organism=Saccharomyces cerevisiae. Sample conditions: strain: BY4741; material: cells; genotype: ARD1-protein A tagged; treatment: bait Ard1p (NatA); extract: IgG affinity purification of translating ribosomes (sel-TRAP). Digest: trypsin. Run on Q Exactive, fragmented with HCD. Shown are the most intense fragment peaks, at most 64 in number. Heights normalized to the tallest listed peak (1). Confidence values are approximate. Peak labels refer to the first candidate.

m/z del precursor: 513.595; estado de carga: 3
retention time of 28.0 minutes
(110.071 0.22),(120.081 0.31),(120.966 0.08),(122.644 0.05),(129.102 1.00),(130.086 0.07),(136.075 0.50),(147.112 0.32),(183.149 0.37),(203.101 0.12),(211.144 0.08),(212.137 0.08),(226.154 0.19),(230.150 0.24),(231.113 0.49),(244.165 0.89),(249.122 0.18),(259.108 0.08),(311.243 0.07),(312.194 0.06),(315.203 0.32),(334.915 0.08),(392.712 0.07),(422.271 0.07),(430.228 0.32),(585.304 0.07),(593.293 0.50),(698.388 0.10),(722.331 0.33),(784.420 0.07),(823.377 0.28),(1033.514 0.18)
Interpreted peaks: 120.081 -> imm F, 129.102 -> y1-H2O, 130.086 -> y1-NH3, 136.075 -> imm Y, 147.112 -> y1, 183.149 -> int(PI-CO), 211.144 -> int(PI), 212.137 -> int(TK-H2O), 226.154 -> y2-H2O, 230.150 -> int(TK), 244.165 -> y2, 249.122 -> a2, 259.108 -> b2-H2O, 315.203 -> y3, 430.228 -> y4, 585.304 -> b5-H2O, 593.293 -> y5, 698.388 -> b6-H2O, 722.331 -> y6, 823.377 -> y7, 1033.514 -> y9
Top candidate: EFTKPITEYDAPK [99%]
Modified residues: none; Elemental formula: C71H107N15O23; Matched intensity: 82%; Backbone bonds with an ion: 8 of 12; Protein: Regulator of Ty1 transposition protein 107 (RTT107, P38850); Location: 613-625; Species: Saccharomyces cerevisiae; Neutral mass: 1537.763 Da; Order taken from the database: E1-K4, P5-I6